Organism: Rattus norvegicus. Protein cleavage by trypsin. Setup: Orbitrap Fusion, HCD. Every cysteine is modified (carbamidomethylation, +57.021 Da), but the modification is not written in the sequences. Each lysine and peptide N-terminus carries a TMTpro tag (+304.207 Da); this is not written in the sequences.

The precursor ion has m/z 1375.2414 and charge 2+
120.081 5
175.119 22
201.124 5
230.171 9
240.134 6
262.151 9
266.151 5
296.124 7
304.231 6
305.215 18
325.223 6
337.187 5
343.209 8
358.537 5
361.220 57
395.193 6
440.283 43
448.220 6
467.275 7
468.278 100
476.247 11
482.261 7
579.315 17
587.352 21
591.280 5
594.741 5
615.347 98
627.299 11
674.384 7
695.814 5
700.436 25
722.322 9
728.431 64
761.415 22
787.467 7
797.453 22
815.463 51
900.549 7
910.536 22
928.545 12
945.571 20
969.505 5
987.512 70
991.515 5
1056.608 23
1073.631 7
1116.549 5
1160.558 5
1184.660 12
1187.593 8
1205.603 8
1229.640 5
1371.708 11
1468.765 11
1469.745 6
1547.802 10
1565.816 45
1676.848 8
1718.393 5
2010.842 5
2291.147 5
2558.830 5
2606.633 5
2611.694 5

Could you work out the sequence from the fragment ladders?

Precursor (2+) at m/z 1375.2414: neutral mass 2748.468 Da.

y series, C-terminal residue first, counted from water plus a proton (19.018):
y1 175.119: +156.101 = R
y2 262.151: +87.032 = S
y3 361.220: +99.069 = V
y4 476.247: +115.027 = D
y6 674.384: +198.137 = a mass that would fit V + V
y7 761.415: +87.031 = S
y9 987.512: +226.097 = maybe E + P; order not shown
y10 1116.549: +129.037 = E
y11 1229.640: +113.091 = L/I
y13 1371.708: +142.068 = a mass that would fit A + A
y14 1468.765: +97.057 = P
y15 1565.816: +97.051 = P
Whole peptide (MH+) minus the last y ion: 1183.66 = a gap, left open

b-ion ladder, read starting at the N-terminus, from a single proton (1.007):
b1 468.278: +467.271 = Y with the terminal +304.21
b2 615.347: +147.069 = F
b3 728.431: +113.084 = L/I
b4 815.463: +87.032 = S
b5 928.545: +113.082 = L/I
b6 1056.608: +128.063 = Q
b7 1184.660: +128.052 = Q

These singly charged ions give only part of the sequence: YFLSLQQPP{142.068}LE{226.097}S{198.137}DVSR. Mass does not tell L from I, so L stands for either.

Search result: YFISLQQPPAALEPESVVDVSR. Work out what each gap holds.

AA weighs 142.074, for the gap of 142.068.
PE weighs 226.095, for the gap of 226.097.
VV weighs 198.137, for the gap of 198.137.
Its calculated mass is 2748.466 Da, and the precursor gives 2748.468.

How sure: secure, 99%
Fragment matches: imm(F) (120.081); y1 (175.119); internal IS (201.124); internal PAA (240.134); y2 (262.151); internal PPA (266.151); cleaved tag (305.215); internal PPAA (337.187); y3-H2O (343.209); y3 (361.220); a1 (440.283); b1 (468.278); y4 (476.247); internal PAALE (482.261); internal PPAALE (579.315); a2 (587.352); b2 (615.347); internal PESVVD (627.299); y6 (674.384); a3 (700.436); b3 (728.431); y7 (761.415); a4 (787.467); b4-H2O (797.453); b4 (815.463); a5 (900.549); b5-H2O (910.536); b5 (928.545); y9-H2O (969.505); y9 (987.512); b6 (1056.608); y10 (1116.549); b7 (1184.660); y11 (1229.640); y13 (1371.708); y14 (1468.765); y15-H2O (1547.802); y15 (1565.816); y16-NH3 (1676.848)